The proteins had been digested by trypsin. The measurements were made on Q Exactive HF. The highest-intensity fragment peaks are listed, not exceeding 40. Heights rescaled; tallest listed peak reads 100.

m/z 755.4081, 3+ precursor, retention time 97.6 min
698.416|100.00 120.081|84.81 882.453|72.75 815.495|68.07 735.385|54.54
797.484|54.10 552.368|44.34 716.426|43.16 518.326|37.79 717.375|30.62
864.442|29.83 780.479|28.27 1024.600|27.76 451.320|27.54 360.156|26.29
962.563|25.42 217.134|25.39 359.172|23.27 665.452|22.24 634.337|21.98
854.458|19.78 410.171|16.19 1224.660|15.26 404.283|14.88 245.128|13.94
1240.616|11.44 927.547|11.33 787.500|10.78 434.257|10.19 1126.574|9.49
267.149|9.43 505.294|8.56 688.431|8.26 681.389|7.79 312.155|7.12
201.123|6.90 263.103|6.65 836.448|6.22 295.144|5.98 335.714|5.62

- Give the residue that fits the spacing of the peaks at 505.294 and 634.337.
  The separation is 129.043, consistent with glutamate (E) at residue mass 129.043.

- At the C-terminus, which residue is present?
  Lysine (K).

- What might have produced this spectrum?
  [TMTpro]-EAETFPFNPFDLTK[TMTpro]
Confidence: 0.99
Competing matches: nothing close

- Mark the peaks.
  120.081 = Imm-F, 217.134 = int(FP-CO), 245.128 = int(FP), 263.103 = int(FD), 359.172 = int(PFN), 360.156 = int(PFD), 434.257 = b(1), 451.320 = y(1), 505.294 = b(2), 552.368 = y(2), 634.337 = b(3), 665.452 = y(3), 717.375 = b(4)-H2O, 735.385 = b(4), 780.479 = y(4), 854.458 = a(5), 864.442 = b(5)-H2O, 882.453 = b(5), 927.547 = y(5), 1024.600 = y(6), 1126.574 = b(7), 1240.616 = b(8)

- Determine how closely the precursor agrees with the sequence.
  The m/z calculates to 755.4080, so the error is +0.1 ppm.

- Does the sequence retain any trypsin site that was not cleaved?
  Zero missed sites.

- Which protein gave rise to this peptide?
  Catalase (Cat, P04762), residues 288 to 301.